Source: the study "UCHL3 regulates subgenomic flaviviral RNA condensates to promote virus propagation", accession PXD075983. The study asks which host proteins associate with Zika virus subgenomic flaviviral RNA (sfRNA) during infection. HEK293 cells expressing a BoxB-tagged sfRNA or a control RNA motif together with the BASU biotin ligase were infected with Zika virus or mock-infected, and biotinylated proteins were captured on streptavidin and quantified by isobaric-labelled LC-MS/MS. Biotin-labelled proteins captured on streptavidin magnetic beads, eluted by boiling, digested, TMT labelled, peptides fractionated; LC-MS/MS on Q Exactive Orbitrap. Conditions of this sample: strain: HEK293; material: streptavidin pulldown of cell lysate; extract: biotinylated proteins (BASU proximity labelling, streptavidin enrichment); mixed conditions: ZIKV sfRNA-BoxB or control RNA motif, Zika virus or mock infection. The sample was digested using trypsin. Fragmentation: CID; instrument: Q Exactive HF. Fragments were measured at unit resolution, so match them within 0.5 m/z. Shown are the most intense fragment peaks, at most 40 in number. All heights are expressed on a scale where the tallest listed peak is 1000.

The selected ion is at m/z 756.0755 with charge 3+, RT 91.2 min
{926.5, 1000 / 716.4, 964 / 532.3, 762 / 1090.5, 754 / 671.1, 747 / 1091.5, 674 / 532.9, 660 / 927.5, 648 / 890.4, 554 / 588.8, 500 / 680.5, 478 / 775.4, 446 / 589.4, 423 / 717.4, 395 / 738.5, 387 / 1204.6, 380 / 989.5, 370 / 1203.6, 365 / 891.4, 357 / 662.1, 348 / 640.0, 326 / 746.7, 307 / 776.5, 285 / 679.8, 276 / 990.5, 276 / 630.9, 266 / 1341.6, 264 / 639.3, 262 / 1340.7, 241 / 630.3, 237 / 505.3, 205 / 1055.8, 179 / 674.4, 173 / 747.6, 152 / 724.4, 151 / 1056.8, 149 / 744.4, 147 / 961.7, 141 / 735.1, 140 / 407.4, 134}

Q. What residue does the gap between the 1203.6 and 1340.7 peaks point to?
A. The gap equals 137.1 and corresponds to histidine (H), which has a residue mass of 137.1.

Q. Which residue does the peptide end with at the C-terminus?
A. Arginine, i.e. R.

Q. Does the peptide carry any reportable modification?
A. Yes. Modification entry: a TMTpro tag on the N-terminus.

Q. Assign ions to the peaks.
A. 674.4 -> y6 | 775.4 -> y7 +T | 890.4 -> y8 +D | 989.5 -> y9 +V | 1090.5 -> y10 +T | 1203.6 -> y11 +L | 1340.7 -> y12 +H | 671.1 -> y12 2+ | 505.3 -> b2 +(tmtpro)-EA | 716.4 -> b4 +PN | 407.4 -> b5 2+ +P | 926.5 -> b6 +I | 532.3 -> b7 2+ +H | 588.8 -> b8 2+ +L | 639.3 -> b9 2+ +T | 746.7 -> b11 2+ +VD | 630.3 -> b9-H2O 2+ | 679.8 -> b10-H2O 2+ | 717.4 -> b4 M+1 | 776.5 -> y7 M+1 | 891.4 -> y8 M+1 | 927.5 -> b6 M+1 | 990.5 -> y9 M+1

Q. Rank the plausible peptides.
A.
#1 (tmtpro)-EAPNPIHLTVDTSLQNGR (0.99)

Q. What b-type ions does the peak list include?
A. b2, b4, b5, b6, b7, b8, b9 and b11.

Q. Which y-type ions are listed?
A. y6, y7, y8, y9, y10, y11 and y12.

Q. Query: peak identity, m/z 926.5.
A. The signal at m/z 926.5 corresponds to b6, namely the first 6 residues (EAPNPI), charge 1+.

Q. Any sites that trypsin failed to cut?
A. No missed sites.